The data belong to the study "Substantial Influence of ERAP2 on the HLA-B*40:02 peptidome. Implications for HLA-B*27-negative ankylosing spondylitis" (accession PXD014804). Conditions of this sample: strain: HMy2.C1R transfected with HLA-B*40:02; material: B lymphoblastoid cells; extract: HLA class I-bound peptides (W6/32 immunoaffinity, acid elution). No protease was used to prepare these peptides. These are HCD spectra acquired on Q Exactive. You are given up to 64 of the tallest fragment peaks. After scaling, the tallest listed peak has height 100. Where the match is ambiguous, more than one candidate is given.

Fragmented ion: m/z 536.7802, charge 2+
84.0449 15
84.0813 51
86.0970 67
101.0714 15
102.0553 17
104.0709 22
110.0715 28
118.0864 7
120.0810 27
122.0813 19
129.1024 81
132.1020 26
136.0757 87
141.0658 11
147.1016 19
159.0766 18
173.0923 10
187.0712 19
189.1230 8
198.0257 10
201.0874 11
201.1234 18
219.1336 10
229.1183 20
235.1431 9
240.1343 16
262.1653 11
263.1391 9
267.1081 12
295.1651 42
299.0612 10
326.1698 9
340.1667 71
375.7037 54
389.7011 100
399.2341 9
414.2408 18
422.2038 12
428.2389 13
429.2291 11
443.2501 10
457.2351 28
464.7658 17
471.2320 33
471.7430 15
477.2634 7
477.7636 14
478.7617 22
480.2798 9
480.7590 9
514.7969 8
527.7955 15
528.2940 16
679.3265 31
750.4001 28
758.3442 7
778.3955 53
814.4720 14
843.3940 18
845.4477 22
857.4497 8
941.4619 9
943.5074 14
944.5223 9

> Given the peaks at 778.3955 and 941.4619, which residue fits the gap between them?
The residue matching the gap of 163.0664 is tyrosine (Y), residue mass 163.0633.

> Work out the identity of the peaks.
{"y1": 132.1020, "y2": 295.1651, "b2": 201.0874, "b6": 679.3265, "b6++": 340.1667, "b7": 778.3955, "b7++": 389.7011, "b8": 941.4619, "b8++": 471.2320, "a2": 173.0923, "a7": 750.4001, "imm E-H2O": 84.0449, "imm L/I": 86.0970, "imm Q": 101.0714, "imm E": 102.0553, "imm H": 110.0715, "imm Y": 136.0757}

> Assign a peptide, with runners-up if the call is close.
AERHGQVYL
Match confidence: 98%

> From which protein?
Ras association domain-containing protein 1 (RASSF1, Q9NS23), residues 252 to 260.

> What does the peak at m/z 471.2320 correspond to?
m/z 471.2320 is due to b8++, that is, the first 8 residues (AERHGQVY), charge 2+.